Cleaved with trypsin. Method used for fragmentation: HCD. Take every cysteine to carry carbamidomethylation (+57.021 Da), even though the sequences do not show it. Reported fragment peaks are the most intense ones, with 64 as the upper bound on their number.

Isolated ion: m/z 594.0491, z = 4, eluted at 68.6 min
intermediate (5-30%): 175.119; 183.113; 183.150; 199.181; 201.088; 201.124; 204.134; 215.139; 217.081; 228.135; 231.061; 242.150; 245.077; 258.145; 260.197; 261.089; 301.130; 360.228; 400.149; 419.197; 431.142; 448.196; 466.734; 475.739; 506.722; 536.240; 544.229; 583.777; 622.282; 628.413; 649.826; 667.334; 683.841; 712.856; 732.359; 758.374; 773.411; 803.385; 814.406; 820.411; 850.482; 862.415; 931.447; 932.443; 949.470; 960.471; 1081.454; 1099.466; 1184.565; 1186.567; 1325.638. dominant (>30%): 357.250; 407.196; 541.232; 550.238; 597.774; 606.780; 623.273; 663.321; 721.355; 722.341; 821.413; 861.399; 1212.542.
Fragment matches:
407.196: y3
536.240: y4
623.273: y5
722.341: y6
821.413: y7
949.470: y8
400.149: b3
506.722: b8++
1099.466: b9
550.238: b9++
606.780: b10++
1325.638: b11
663.321: b11++
712.856: b12++
258.145: y2-H2O
932.443: y8-NH3
245.077: b2-H2O
1081.454: b9-H2O
541.232: b9-H2O++
597.774: b10-H2O++
183.113: internal-SL-H2O
201.124: internal-SL
217.081: internal-ES
228.135: internal-VQ
261.089: internal-Q(+0.98)M
Hits:
1) MMHTRPEESLLVQVVSQ(+0.98)MEK (99%)
PTMs: deamidation on Q17
Chemical formula: C100H169N27O33S3
Calculated monoisotopic mass: 2372.1538 Da
Error: +5.7 ppm
Intensity explained: 55%
Backbone bonds with an ion: 11 of 19
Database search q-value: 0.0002
Neutral mass: 2372.167 Da
Residues whose order the peaks leave open: M1-H3, T4-E8, M18-K20